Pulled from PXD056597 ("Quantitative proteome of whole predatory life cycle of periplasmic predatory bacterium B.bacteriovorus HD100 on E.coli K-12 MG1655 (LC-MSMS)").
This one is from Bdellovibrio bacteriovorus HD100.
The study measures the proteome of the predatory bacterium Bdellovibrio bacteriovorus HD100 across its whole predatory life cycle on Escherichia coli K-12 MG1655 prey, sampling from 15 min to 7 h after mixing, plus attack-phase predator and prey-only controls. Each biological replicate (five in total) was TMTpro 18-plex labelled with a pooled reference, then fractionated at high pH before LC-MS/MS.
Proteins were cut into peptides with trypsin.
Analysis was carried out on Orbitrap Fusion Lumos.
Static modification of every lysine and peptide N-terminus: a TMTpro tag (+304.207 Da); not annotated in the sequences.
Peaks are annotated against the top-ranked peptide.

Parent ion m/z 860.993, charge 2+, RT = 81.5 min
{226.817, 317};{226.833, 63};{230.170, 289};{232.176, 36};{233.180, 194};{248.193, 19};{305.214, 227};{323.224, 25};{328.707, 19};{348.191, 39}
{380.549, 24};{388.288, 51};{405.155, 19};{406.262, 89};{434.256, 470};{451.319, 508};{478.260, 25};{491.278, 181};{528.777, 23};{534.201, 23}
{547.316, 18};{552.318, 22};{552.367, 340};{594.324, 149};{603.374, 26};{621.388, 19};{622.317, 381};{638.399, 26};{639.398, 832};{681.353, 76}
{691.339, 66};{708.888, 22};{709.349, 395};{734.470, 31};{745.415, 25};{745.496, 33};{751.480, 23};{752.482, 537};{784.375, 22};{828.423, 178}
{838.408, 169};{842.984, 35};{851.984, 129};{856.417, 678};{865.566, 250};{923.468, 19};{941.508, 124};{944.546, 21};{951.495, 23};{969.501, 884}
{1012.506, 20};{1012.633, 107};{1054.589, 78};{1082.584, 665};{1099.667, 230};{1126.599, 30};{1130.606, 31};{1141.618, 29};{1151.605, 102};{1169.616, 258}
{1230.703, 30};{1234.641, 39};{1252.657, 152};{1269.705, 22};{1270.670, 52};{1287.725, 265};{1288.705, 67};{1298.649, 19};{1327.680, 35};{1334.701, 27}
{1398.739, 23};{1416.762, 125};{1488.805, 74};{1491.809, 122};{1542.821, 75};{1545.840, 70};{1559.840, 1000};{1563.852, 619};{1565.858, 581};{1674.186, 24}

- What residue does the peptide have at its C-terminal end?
  That is lysine (K).

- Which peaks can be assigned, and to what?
  451.319 y1 +K
552.367 y2 +T
639.398 y3 +S
752.482 y4 +L
865.566 y5 +L
1012.633 y6 +F
1099.667 y7 +S
1230.703 y8 +M
1287.725 y9 +G
434.256 b1 +E
491.278 b2 +G
622.317 b3 +M
709.349 b4 +S
856.417 b5 +F
969.501 b6 +L
1082.584 b7 +L
1169.616 b8 +S
1270.670 b9 +T
621.388 y3-H2O
734.470 y4-H2O
1269.705 y9-H2O
691.339 b4-H2O
838.408 b5-H2O
951.495 b6-H2O
1151.605 b8-H2O
1252.657 b9-H2O
406.262 a1
594.324 a3
681.353 a4
828.423 a5
941.508 a6
1054.589 a7
1141.618 a8
851.984 prec-H2O²⁺
348.191 internal SFL
305.214 whole tag

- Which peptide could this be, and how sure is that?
  #1 EGMSFLLSTK, 99%

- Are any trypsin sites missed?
  No missed sites.

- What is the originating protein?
  Dihydrolipoyl dehydrogenase (lpdA, Q6MJP0), residues 230 to 239.